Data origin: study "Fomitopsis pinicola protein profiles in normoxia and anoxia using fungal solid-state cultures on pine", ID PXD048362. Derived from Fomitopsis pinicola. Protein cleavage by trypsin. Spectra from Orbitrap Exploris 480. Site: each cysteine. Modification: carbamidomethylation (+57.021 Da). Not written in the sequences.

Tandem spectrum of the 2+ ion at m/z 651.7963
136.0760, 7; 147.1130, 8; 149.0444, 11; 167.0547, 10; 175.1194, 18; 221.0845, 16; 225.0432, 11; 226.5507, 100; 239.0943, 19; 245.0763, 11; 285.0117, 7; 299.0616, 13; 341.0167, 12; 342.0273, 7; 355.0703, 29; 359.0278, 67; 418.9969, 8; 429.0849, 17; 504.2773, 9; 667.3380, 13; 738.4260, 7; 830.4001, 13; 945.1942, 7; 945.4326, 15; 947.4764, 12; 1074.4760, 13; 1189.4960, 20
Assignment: IDEDYYTVER
ID confidence: near certain
Not ruled out: nothing close
Explained intensity: 23% | Bonds covered: 7 of 9 | Residues the ladder does not order: T7-E9
Matched peaks: 1189.4960 [y9]; 175.1194 [y1]; 945.4326 [y7]; 1074.4760 [y8]; 830.4001 [y6]; 667.3380 [y5]; 504.2773 [y4]; 136.0760 [Y immonium]